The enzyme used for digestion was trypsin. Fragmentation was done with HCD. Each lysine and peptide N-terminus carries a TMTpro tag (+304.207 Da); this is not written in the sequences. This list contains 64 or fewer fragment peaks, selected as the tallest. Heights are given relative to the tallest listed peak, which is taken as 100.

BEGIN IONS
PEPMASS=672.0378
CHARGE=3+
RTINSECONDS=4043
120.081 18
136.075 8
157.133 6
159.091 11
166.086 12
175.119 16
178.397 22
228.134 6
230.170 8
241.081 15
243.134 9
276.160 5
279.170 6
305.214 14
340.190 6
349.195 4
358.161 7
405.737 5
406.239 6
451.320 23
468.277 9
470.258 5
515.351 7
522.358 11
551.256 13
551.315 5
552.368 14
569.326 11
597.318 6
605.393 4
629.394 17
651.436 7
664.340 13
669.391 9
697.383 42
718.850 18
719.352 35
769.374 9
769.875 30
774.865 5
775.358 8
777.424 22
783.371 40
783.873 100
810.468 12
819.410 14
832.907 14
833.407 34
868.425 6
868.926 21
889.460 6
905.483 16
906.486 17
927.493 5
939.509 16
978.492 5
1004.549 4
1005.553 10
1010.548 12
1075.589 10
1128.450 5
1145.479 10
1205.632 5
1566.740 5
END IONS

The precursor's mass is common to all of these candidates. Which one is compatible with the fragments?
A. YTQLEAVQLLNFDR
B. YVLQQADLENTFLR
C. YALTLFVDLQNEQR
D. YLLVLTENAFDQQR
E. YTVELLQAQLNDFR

Select A (YTQLEAVQLLNFDR).

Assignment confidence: 99%
Peak labels: {"175.12": "y1", "551.26": "y4", "664.34": "y5", "777.42": "y6", "905.48": "y7", "1004.55": "y8", "1075.59": "y9", "468.28": "b1", "569.33": "b2", "697.38": "b3", "810.47": "b4", "939.51": "b5", "1010.55": "b6", "551.32": "b2-H2O", "669.39": "a3", "120.08": "imm F", "136.08": "imm Y", "305.21": "tag ion", "906.49": "y7 13C"}